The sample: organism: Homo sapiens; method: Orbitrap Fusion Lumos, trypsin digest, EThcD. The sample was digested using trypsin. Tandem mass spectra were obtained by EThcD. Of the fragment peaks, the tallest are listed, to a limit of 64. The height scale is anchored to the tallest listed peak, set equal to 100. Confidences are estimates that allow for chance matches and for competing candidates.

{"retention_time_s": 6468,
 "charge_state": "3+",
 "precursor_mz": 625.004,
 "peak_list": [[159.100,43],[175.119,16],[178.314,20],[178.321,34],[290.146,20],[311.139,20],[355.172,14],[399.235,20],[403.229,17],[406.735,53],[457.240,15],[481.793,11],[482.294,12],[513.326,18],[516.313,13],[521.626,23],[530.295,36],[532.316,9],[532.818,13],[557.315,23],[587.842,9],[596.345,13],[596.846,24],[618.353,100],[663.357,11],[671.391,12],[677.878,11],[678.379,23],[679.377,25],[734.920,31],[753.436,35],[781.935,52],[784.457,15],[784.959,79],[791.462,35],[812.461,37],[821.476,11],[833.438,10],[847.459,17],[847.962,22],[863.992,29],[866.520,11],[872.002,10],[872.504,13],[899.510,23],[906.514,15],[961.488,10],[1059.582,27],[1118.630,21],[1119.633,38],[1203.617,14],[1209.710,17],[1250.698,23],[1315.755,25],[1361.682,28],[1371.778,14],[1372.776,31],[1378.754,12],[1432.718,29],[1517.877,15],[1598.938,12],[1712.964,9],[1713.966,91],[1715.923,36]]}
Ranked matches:
* YFPAQLSHLESAALIGR [99%]
PTMs: none; Molecular formula: C86H133N23O24; Theoretical neutral mass: 1871.9894 Da; Share of listed intensity explained: 24%; Backbone bonds with an ion: 9 of 16; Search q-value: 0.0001; Neutral mass: 1871.990 Da; Order not fixed by the main ion series: P3-A4, L6-H8, L9-E10, S11-A12, L14-G16
Labelled peaks: 175.119 [y1 +R], 781.935 [y15++], 521.626 [y15+++], 159.100 [z1 +R], 513.326 [z5], 671.391 [z7 +SA], 1250.698 [z12], 1378.754 [z13 +Q], 847.459 [z16++ +FPA], 311.139 [b2 +YF], 961.488 [c8], 1203.617 [c10 +LE], 1361.682 [c12 +SA], 1432.718 [c13 +A], 1715.923 [c16 +LIG], 847.962 [z16++ 13C]